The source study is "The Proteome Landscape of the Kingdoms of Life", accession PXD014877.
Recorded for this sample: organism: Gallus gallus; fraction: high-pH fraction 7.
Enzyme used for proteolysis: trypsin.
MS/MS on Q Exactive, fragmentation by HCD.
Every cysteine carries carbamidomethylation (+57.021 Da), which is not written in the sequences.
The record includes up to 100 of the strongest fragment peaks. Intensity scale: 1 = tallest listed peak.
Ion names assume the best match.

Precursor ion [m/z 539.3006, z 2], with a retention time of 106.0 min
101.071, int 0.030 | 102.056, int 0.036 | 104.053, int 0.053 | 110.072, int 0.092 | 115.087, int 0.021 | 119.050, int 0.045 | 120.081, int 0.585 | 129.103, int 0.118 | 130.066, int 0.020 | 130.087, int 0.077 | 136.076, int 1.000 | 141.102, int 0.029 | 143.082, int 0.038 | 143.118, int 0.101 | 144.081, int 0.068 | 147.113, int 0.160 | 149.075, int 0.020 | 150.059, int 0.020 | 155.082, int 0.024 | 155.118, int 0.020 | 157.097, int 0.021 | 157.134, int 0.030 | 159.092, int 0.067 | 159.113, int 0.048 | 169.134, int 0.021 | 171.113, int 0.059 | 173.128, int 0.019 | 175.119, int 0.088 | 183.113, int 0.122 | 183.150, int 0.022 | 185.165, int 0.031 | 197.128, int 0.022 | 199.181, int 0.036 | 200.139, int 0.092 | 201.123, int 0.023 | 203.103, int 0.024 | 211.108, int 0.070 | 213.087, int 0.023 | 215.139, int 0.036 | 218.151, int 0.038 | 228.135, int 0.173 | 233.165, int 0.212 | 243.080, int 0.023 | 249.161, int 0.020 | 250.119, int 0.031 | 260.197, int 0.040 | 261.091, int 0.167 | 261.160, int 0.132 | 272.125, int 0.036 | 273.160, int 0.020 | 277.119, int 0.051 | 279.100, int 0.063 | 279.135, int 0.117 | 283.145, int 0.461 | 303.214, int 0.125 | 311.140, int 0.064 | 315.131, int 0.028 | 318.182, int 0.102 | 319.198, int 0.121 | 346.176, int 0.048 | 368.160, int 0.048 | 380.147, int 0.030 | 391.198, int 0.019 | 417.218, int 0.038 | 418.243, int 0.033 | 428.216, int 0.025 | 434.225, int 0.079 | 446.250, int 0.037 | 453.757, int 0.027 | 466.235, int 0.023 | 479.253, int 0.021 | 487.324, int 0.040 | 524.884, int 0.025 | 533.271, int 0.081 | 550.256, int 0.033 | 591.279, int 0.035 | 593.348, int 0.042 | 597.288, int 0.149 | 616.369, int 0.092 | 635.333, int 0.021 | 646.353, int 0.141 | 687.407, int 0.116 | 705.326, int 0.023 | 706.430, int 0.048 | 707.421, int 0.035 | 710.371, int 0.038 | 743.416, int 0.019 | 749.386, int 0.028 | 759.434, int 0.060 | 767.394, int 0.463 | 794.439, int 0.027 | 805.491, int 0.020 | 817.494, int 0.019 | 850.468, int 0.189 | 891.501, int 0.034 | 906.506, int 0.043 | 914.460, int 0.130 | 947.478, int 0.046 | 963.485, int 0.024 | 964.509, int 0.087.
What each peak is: y(1) +K at 147.113; y(2) +L at 260.197; y(4) +NL at 487.324; y(5) +E at 616.369; y(6) +A at 687.407; y(7) +Y at 850.468; y(8) +N at 964.509; b(2) +LN at 228.135; b(3) +Y at 391.198; b(5) +AE at 591.279; b(6) +N at 705.326; y(1)-H2O at 129.103; y(1)-NH3 at 130.087; y(8)-NH3 at 947.478; b(2)-NH3 at 211.108; b(8)-NH3 at 914.460; a(2) at 200.139; int(AEN) at 315.131; int(AENL) at 428.216; imm E at 102.056; imm Y at 136.076
Candidates:
1. LNYAENLLK - secure, 99%
PTMs: none; Molecular formula: C49H80N12O15; Error: +0.0 ppm